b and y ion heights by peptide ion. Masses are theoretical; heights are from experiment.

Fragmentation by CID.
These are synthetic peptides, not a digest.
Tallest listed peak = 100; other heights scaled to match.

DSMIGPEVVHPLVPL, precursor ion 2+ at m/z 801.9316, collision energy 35
229.155 10 = y2;
328.223 4 = y3;
334.107 5 = b3;
437.281 2 = y8++;
441.307 5 = y4;
447.191 9 = b4;
504.212 11 = b5;
533.255 4 = b10++;
538.360 5 = y5;
550.329 4 = y10++;
601.265 6 = b6;
635.382 15 = y12++;
638.324 7 = b12++;
675.419 17 = y6;
687.858 26 = b13++;
700.902 14 = y13++;
730.308 10 = b7;
736.384 100 = b14++;
744.418 30 = y14++;
774.487 47 = y7;
829.376 6 = b8;
873.556 10 = y8;
928.444 18 = b9;
1002.598 4 = y9;
1065.503 9 = b10;
1099.651 27 = y10;
1156.672 44 = y11;
1162.556 4 = b11;
1269.757 4 = y12;
1275.640 3 = b12;
1374.709 87 = b13;
1400.797 1 = y13;
1471.761 1 = b14

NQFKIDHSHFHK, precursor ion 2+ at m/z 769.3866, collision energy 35
243.109 6 = b2;
284.172 13 = y2;
390.177 37 = b3;
431.240 10 = y3;
518.272 3 = b4;
554.270 3 = b9++;
568.299 3 = y4;
627.804 17 = b10++;
631.356 21 = b5;
648.336 15 = y10++;
655.331 27 = y5;
696.334 100 = b11++;
712.365 3 = y11++;
746.383 86 = b6;
792.390 52 = y6;
883.442 19 = b7;
907.417 39 = y7;
970.474 6 = b8;
1020.501 52 = y8;
1107.533 33 = b9;
1148.596 29 = y9;
1254.601 39 = b10;
1295.664 15 = y10;
1391.660 8 = b11

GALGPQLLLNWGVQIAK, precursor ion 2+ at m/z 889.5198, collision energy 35
299.171 1 = b4;
331.234 10 = y3;
396.224 4 = b5;
458.256 1 = y8++;
459.293 23 = y4;
514.798 1 = y9++;
524.283 7 = b6;
558.361 14 = y5;
571.340 1 = y10++;
615.382 53 = y6;
637.367 25 = b7;
691.911 1 = y12++;
740.438 87 = y13++;
750.451 36 = b8;
768.948 44 = y14++;
801.462 54 = y7;
825.490 63 = y15++;
861.009 9 = y16++;
863.535 42 = b9;
915.505 97 = y8;
977.578 17 = b10;
1028.589 100 = y9;
1141.673 83 = y10;
1163.657 18 = b11;
1220.679 10 = b12;
1254.757 28 = y11;
1319.747 19 = b13;
1382.815 2 = y12;
1447.806 11 = b14;
1479.868 11 = y13;
1536.890 6 = y14;
1560.890 15 = b15;
1631.927 9 = b16;
1649.974 1 = y15

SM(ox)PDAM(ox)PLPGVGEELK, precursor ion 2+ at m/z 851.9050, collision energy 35
260.197 1 = y2;
332.127 1 = b3;
389.239 1 = y3;
414.727 1 = y8++;
447.154 1 = b4;
471.269 1 = y9++;
518.192 2 = b5;
518.282 2 = y4;
575.304 5 = y5;
593.313 1 = y11++;
665.227 8 = b6;
674.372 1 = y6;
686.345 1 = y13++;
731.393 1 = y7;
734.871 100 = y14++;
762.280 1 = b7;
808.389 1 = y15++;
828.446 22 = y8;
875.364 7 = b8;
941.530 1 = y9;
972.417 1 = b9;
1029.438 1 = b10;
1038.583 31 = y10;
1128.506 4 = b11;
1185.528 7 = b12;
1185.618 7 = y11;
1256.656 3 = y12;
1314.570 1 = b13;
1371.682 1 = y13;
1443.613 1 = b14;
1468.735 7 = y14;
1556.697 1 = b15

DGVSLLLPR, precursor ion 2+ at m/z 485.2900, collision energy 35
173.056 2 = b2;
175.119 2 = y1;
249.674 1 = y4++;
272.124 62 = b3;
272.172 62 = y2;
306.216 1 = y5++;
349.732 1 = y6++;
359.156 7 = b4;
385.256 49 = y3;
399.266 4 = y7++;
427.777 1 = y8++;
472.240 19 = b5;
498.340 51 = y4;
585.324 37 = b6;
611.424 12 = y5;
698.408 100 = b7;
698.456 100 = y6;
795.461 1 = b8;
797.524 1 = y7;
854.546 1 = y8

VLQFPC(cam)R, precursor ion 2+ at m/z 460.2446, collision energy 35
175.119 2 = y1;
213.160 33 = b2;
290.139 1 = y4++;
335.150 3 = y2;
341.218 52 = b3;
354.168 78 = y5++;
410.710 13 = y6++;
432.202 64 = y3;
488.287 26 = b4;
579.271 97 = y4;
585.340 1 = b5;
707.329 100 = y5;
745.370 2 = b6;
820.413 2 = y6

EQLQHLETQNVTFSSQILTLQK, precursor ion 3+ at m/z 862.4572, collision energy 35
258.108 2 = b2;
275.171 1 = y2;
318.659 1 = b5++;
371.193 1 = b3;
375.201 1 = b6++;
388.255 6 = y3;
422.269 1 = y7++;
439.722 1 = b7++;
489.303 53 = y4;
490.246 13 = b8++;
499.251 1 = b4;
554.275 1 = b9++;
582.835 2 = y10++;
602.387 16 = y5;
611.297 5 = b10++;
633.359 1 = y11++;
636.310 1 = b5;
660.831 20 = b11++;
711.355 8 = b12++;
715.471 8 = y6;
739.914 1 = y13++;
749.394 2 = b6;
784.889 8 = b13++;
828.405 6 = b14++;
843.530 5 = y7;
871.921 1 = b15++;
878.437 4 = b7;
930.562 8 = y8;
935.950 8 = b16++;
975.531 4 = y17++;
979.484 2 = b8;
992.492 19 = b17++;
1017.594 13 = y9;
1044.060 1 = y18++;
1049.034 100 = b18++;
1099.558 18 = b19++;
1107.543 3 = b9;
1156.100 12 = b20++;
1164.632 10 = y20++;
1164.662 10 = y10;
1220.129 38 = b21++;
1221.586 27 = b10;
1228.661 1 = y21++;
1265.710 15 = y11;
1320.654 4 = b11;
1364.778 1 = y12;
1421.702 1 = b12;
1568.770 1 = b13;
1655.802 1 = b14;
1870.893 1 = b16

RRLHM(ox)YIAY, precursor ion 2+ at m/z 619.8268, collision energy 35
182.081 5 = y1;
253.118 13 = y2;
282.180 3 = b4++;
313.210 11 = b2;
355.698 12 = b5++;
366.202 7 = y3;
407.184 2 = y6++;
426.294 13 = b3;
437.229 27 = b6++;
463.726 1 = y7++;
493.771 61 = b7++;
529.266 100 = y4;
529.290 100 = b8++;
541.776 5 = y8++;
563.352 19 = b4;
676.301 3 = y5;
710.388 3 = b5;
813.360 15 = y6;
873.451 1 = b6;
926.444 7 = y7;
986.535 1 = b7;
1057.572 2 = b8;
1082.545 4 = y8